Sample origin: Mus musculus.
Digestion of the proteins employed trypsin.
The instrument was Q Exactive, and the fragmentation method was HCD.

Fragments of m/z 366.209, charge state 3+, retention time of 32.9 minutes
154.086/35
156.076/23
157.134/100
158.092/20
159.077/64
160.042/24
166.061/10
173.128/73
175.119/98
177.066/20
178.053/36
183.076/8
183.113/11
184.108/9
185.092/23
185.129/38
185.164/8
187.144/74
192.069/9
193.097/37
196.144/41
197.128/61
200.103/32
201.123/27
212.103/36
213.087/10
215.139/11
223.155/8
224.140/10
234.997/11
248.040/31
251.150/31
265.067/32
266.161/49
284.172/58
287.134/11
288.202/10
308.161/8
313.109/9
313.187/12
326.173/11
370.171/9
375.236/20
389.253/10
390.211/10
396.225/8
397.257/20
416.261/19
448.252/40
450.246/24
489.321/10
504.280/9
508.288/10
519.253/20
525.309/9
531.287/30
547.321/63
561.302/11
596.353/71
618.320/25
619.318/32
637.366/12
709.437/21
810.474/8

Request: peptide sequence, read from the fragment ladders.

The precursor, m/z 366.209 with charge state 3+, has neutral mass 1095.605 Da.

From the C-terminus, the y series, with water plus one proton (19.018) as its origin:
y2 284.172: +265.154 = a mass that would fit H + K
y3 397.257: +113.085 = L/I
y4 525.309: +128.052 = Q
y5 596.353: +71.044 = A
y6 709.437: +113.084 = L/I
y7 810.474: +101.037 = T
Remainder from the last y ion to MH+: 286.14 = a stretch of undetermined residues

We read the b series from the N-terminus, starting from a proton (1.007):
b2 159.077: +158.070 = a mass that would fit A + S, or G + T
b3 287.134: +128.057 = Q

What the steps support is [158.070 Da]QTLAQL[265.154 Da]; they leave the rest open. L = Leu or Ile.

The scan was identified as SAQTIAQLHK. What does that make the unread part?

158.070 Da is SA, whose residues add up to 158.069.
265.154 Da is HK, whose residues add up to 265.154.
Calculated mass 1095.604 Da; observed 1095.605 Da.

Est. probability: 99%
Identified fragments: 284.172 y2+, 397.257 y3+, 525.309 y4+, 596.353 y5+, 709.437 y6+, 810.474 y7+, 159.077 b2+, 287.134 b3+, 266.161 y2-H2O+, 508.288 y4-NH3+, 370.171 b4-H2O+